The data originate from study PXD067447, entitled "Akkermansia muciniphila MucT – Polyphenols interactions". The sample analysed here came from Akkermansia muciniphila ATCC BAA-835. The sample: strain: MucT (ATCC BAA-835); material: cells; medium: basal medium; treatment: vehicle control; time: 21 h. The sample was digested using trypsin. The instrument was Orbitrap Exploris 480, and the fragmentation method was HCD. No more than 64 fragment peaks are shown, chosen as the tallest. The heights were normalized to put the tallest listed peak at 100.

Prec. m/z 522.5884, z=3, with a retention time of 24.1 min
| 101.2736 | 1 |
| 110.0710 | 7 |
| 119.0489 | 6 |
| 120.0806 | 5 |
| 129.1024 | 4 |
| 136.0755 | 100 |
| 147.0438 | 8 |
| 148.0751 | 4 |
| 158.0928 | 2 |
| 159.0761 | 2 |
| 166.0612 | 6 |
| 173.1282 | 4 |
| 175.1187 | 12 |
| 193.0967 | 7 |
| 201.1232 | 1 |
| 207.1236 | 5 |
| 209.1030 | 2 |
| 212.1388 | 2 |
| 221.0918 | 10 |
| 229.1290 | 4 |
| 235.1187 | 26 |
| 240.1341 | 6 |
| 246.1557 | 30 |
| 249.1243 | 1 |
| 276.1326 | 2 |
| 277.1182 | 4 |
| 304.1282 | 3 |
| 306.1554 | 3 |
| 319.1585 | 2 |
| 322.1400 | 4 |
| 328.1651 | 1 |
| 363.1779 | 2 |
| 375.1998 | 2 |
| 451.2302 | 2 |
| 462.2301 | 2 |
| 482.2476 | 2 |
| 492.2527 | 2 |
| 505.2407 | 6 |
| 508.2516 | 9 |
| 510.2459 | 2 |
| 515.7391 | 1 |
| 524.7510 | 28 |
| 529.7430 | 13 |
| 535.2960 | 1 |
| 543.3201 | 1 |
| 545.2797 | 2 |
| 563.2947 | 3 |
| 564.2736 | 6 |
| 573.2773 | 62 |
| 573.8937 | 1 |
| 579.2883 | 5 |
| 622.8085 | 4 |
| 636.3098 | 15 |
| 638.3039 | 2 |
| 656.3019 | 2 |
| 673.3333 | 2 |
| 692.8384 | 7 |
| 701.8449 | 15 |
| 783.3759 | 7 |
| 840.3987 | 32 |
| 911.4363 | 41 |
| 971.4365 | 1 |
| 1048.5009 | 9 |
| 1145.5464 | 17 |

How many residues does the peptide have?
Its length is 15 residues.

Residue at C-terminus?
Arginine, R.

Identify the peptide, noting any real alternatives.
YGTVPHAGFGAGFER
Chance of being right: 0.99
Other possibilities: none in contention

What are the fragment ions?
[(175.1187, "y1"), (451.2302, "y3"), (508.2516, "y4"), (579.2883, "y5"), (636.3098, "y6"), (840.3987, "y8"), (911.4363, "y9"), (1048.5009, "y10"), (524.7510, "y10++"), (1145.5464, "y11"), (573.2773, "y11++"), (622.8085, "y12++"), (673.3333, "y13++"), (701.8449, "y14++"), (221.0918, "b2"), (322.1400, "b3"), (328.1651, "b6++"), (783.3759, "b8"), (158.0928, "y1-NH3"), (564.2736, "y11-H2O++"), (692.8384, "y14-H2O++"), (304.1282, "b3-H2O"), (319.1585, "b6-H2O++"), (193.0967, "a2"), (159.0761, "int. GT"), (173.1282, "int. TV-CO"), (201.1232, "int. TV"), (207.1236, "int. PH-CO"), (209.1030, "int. HA"), (235.1187, "int. PH"), (249.1243, "int. FE-CO"), (276.1326, "int. AGF"), (277.1182, "int. FE"), (306.1554, "int. PHA"), (363.1779, "int. PHAG"), (510.2459, "int. PHAGF"), (110.0710, "imm H"), (120.0806, "imm F"), (136.0755, "imm Y")]

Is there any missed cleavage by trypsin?
Zero missed sites.

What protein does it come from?
Asparagine--tRNA ligase (asnS, B2UPZ1), residues 416 to 430.

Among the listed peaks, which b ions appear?
b2, b3, b6 and b8.

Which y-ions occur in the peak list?
y1, y3, y4, y5, y6, y8, y9, y10, y11, y12, y13 and y14.